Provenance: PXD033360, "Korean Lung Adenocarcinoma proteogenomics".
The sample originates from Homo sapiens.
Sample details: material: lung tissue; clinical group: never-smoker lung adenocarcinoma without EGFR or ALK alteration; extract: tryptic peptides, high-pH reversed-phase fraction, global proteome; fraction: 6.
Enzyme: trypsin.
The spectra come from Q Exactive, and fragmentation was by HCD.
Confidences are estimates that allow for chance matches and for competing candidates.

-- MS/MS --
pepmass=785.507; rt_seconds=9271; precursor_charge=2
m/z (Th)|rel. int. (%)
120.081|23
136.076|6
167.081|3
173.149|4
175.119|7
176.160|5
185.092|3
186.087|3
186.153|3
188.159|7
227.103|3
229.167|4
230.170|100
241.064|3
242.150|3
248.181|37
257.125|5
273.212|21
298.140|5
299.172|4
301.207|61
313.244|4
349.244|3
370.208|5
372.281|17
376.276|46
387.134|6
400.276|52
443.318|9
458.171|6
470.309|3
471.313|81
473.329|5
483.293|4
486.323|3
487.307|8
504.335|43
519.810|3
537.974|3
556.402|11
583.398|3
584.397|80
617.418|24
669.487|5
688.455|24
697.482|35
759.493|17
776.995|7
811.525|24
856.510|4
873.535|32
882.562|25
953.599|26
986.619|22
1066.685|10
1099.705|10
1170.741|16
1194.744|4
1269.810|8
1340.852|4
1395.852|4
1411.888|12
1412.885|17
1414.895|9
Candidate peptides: {"[+229.1629]-AVALINAAIQK[+229.1629]": "99%"}
Mods: a TMT 6/10/11-plex tag on the N-terminus and a TMT 6/10/11-plex tag on K11; Elemental formula: C66[13C]8H130N16[15N]2O18; Monoisotopic mass: 1569.0020 Da; Explained intensity: 81%; Cleavages seen: 10 of 10; Protein: Ras GTPase-activating-like protein IQGAP1 (IQGAP1, P46940); Precursor neutral mass: 1568.999 Da; Cleavage: one end was not made by the enzyme; Order not shown by the fragments: none
Fragment matches:
376.276 → y1
504.335 → y2
617.418 → y3
688.455 → y4
759.493 → y5
873.535 → y6
986.619 → y7
1099.705 → y8
1170.741 → y9
1269.810 → y10
301.207 → b1
400.276 → b2
471.313 → b3
584.397 → b4
697.482 → b5
811.525 → b6
882.562 → b7
953.599 → b8
1066.685 → b9
1194.744 → b10
486.323 → y2-H2O
487.307 → y2-NH3
856.510 → y6-NH3
273.212 → a1
372.281 → a2
443.318 → a3
556.402 → a4
669.487 → a5
776.995 → prec-NH3(2+)
186.087 → int NA
242.150 → int IQ
257.125 → int NAA
299.172 → int INA
370.208 → int INAA
230.170 → intact tag